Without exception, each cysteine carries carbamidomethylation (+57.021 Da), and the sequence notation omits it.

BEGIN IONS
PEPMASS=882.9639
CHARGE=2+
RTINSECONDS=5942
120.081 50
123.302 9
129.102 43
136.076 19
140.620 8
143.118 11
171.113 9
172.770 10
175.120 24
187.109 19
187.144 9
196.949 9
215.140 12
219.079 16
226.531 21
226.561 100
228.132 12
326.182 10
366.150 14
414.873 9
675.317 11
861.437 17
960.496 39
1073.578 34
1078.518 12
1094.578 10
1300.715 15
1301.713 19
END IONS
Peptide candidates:
  SMFVNLIVLTEVEDR	99%
Mods: none; Precursor error: +0.3 ppm; Intensity explained: 42%; Bond coverage: 7 of 14; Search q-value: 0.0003; Stretches of unproven order: S1-M2, N5-L6, L9-D14
Ions assigned:
| m/z | ion |
|---|---|
| 120.08 | Imm-F |
| 175.12 | y1 |
| 219.08 | b2 |
| 366.15 | b3 |
| 675.32 | b6-NH3 |
| 861.44 | y7 |
| 960.50 | y8 |
| 1073.58 | y9 |
| 1300.72 | y11 |
| 1301.71 | y11 13C |

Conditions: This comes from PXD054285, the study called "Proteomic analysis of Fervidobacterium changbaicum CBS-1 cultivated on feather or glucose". The sample under study is from Fervidobacterium changbaicum. Digestion protease: trypsin. Instrument: Orbitrap Exploris 480.